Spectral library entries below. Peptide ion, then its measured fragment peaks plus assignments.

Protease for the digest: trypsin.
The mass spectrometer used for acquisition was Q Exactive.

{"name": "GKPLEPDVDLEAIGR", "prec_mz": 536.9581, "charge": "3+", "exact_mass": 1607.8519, "peakList": [[157.133,9,"AI-CO internal"],[158.093,9,"y1-NH3+"],[159.077,8],[159.092,10],[169.097,14,"b2-NH3+"],[175.119,33,"y1+"],[183.149,42,"PL-CO internal"],[185.128,7,"AI internal"],[186.124,28,"b2+"],[187.072,8],[193.098,28],[201.123,14],[211.144,31,"PL internal"],[213.087,31,"PD internal"],[215.115,9,"y2-NH3+"],[232.140,31,"y2+"],[243.133,10,"LE internal"],[263.103,7],[272.175,23],[299.062,44],[340.186,52,"PLE internal"],[345.225,32,"y3+"],[415.037,11],[416.262,100,"y4+"],[427.181,27,"PDVD internal"],[525.305,27,"b5+"],[527.294,10,"y5-H2O+"],[545.305,78,"y5+"],[547.323,12],[658.386,38,"y6+"],[662.346,10],[693.416,9],[737.384,13,"b7+"],[749.345,9],[766.361,11],[773.419,44,"y7+"],[775.375,9],[860.497,28],[861.504,36],[951.472,30,"b9+"]]}
Probability: 0.99

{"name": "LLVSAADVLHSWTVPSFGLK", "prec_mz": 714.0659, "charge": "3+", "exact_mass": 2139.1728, "peakList": [[159.077,17],[169.098,5],[175.120,9],[185.166,9],[187.072,9],[187.108,68],[199.181,100,"a2+"],[215.103,42],[227.176,79,"b2+"],[286.141,5,"ADV internal"],[288.119,17],[316.151,13],[317.220,9,"y3+"],[322.189,64],[345.143,14,"SAAD internal"],[373.177,5],[389.183,9,"PSFG internal"],[444.210,13],[464.288,8,"y4+"],[494.238,28],[593.305,19],[648.373,66,"y6+"],[740.371,36],[848.484,9,"y8+"],[869.424,12],[907.974,9,"y17++"],[908.472,14,"y17++ M+1"],[926.439,66],[957.517,5,"y18++"],[958.013,14],[1034.569,10,"y9+"],[1035.545,5],[1055.484,14],[1112.504,42],[1121.594,26,"y10+"],[1149.570,9],[1167.580,6],[1213.549,30],[1258.661,17,"y11+"],[1371.736,10,"y12+"]]}
Probability: 0.99

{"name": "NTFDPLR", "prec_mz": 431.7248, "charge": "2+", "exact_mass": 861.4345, "peakList": [[157.134,5],[158.093,2,"y1-NH3+"],[170.093,2],[171.077,11],[175.119,31,"y1+"],[183.150,4],[188.103,18,"a2+"],[191.118,23],[198.087,2,"b2-H2O+"],[199.181,2],[201.124,2],[208.954,5],[210.951,2],[216.098,6,"b2+"],[218.151,4],[219.113,12],[221.129,8,"TF-CO internal"],[231.113,6,"TF-H2O internal"],[249.123,5,"TF internal"],[259.108,6],[272.123,2],[285.087,5],[288.204,5,"y2+"],[368.230,6,"y3-NH3+"],[373.257,9],[385.256,100,"y3+"],[387.272,2],[415.157,2],[500.284,21,"y4+"],[502.297,5],[545.304,20],[586.392,2],[644.374,24],[647.353,21,"y5+"],[677.351,4],[715.410,9],[748.401,2,"y6+"],[749.398,2],[758.388,7],[840.344,2]]}
Probability: 0.99